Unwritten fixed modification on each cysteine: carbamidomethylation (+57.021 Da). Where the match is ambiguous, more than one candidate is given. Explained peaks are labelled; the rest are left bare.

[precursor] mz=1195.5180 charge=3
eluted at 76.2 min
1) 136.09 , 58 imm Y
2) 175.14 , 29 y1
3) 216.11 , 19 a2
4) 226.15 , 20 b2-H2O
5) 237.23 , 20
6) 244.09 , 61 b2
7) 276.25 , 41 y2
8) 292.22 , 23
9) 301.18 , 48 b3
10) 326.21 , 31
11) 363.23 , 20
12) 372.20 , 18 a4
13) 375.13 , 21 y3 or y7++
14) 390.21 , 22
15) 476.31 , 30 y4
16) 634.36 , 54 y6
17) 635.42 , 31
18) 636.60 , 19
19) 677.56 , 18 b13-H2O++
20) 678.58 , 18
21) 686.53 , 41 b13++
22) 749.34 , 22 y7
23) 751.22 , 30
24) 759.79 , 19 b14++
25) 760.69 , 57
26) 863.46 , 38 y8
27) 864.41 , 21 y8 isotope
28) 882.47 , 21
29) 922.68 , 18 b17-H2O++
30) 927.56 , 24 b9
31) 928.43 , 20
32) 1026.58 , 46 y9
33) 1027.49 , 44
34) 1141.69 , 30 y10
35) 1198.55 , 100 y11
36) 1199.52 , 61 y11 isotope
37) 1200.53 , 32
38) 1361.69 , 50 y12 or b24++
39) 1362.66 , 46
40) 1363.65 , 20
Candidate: NEGVDSTHSPEFAM[+15.9949]LETYQAYGDYNDSATVTR
Reliability: 0.99
Mods: oxidation on M14
Elemental formula: C152H222N40O59S
Calculated mass: 3583.5322 Da
Backbone bonds with an ion: 14 of 31
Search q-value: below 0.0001
Stretches of unproven order: N1-E2, V4-S9, P10-A13, L15-Y21, S27-A28, T29-V30

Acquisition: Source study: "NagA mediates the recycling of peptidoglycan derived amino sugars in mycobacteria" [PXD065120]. In terms of species, the sample is from Mycolicibacterium smegmatis. Sample conditions: material: whole cells; medium: Middlebrook 7H9; time: mid-exponential phase (OD600 0.8); genotype: nagA deletion mutant. Peptides were produced with trypsin as the protease. Spectra were acquired on Orbitrap Fusion. The fragment scans are low resolution (about ±0.5 m/z).